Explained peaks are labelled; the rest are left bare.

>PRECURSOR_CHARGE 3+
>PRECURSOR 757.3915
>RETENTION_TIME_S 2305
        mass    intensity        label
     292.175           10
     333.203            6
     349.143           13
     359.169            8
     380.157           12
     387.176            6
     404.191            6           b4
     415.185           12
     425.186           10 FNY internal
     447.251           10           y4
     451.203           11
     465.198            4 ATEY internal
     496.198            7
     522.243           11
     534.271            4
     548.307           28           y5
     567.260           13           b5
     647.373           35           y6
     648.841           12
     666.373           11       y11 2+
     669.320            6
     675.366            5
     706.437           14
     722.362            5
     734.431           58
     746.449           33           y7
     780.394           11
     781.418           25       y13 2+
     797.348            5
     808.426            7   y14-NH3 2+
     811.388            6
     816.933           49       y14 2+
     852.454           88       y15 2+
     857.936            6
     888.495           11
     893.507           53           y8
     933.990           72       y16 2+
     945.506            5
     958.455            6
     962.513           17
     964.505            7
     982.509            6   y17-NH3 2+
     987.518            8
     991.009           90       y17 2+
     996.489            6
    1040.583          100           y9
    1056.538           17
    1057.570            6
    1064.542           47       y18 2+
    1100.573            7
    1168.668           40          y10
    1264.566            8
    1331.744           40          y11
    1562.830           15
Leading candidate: AAFNYAATEYKFFVVTNSVK
Confidence: very high
Elemental formula: C108H156N24O30
Calculated mass: 2269.1419 Da
Explained intensity: 69%
Cleavages seen: 14 of 19

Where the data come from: Organism(s): Arabidopsis thaliana. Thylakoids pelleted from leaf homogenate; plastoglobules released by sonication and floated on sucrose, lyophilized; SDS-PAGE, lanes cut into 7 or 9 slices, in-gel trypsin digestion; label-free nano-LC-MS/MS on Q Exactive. Recorded for this sample: strain: Col-0; time: 2.5 weeks growth; medium: soil, 16 hour photoperiod. Digestion was done with trypsin. Recorded on Q Exactive.